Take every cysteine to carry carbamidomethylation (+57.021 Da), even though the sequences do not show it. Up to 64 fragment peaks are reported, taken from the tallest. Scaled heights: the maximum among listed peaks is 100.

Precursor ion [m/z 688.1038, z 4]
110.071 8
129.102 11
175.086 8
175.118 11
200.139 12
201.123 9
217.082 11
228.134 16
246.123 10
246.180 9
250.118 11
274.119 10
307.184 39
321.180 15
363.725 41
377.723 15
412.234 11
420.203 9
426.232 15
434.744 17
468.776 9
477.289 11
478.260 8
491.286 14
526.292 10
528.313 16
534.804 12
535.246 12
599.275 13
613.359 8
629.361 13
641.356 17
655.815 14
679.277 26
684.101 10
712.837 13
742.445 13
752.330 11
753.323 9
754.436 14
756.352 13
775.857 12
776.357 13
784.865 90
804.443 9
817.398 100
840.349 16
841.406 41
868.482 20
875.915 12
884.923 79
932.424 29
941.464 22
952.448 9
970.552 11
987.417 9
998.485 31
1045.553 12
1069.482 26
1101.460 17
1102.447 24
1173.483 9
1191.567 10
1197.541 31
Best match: RKPCVINLSLGSNLGAHDPNSVMNR
ID confidence: 99%
Modified residues: only the fixed ones
Intensity explained: 65%
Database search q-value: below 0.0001
Precursor neutral mass: 2748.386 Da
Residues the ladder does not order: R1-V5, G15-A16, P19-V22, M23-N24
What each peak is:
ion	m/z
H immonium	110.071
y1	175.118
int. IN-CO	200.139
int. LS	201.123
int. IN	228.134
b5 2+	321.180
b6 2+	377.723
y3	420.203
b7-NH3 2+	426.232
b7 2+	434.744
b8 2+	491.286
b9-NH3 2+	526.292
b9 2+	534.804
y9 2+	535.246
y11 2+	599.275
a5	613.359
b5	641.356
y12 2+	655.815
y13 2+	712.837
b6	754.436
y14 2+	756.352
y15-H2O 2+	775.857
y15-NH3 2+	776.357
y15 2+	784.865
y7	817.398
y16 2+	841.406
b7	868.482
y17-H2O 2+	875.915
y17 2+	884.923
y8	932.424
y18 2+	941.464
y19 2+	998.485
y9	1069.482
y11	1197.541

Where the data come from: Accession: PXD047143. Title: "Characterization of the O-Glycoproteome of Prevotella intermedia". Species sampled: Prevotella intermedia ATCC 25611 = DSM 20706. Sample details: strain: ATCC 25611. For digestion, trypsin was used. The experiment used Orbitrap Fusion Lumos as its mass spectrometer.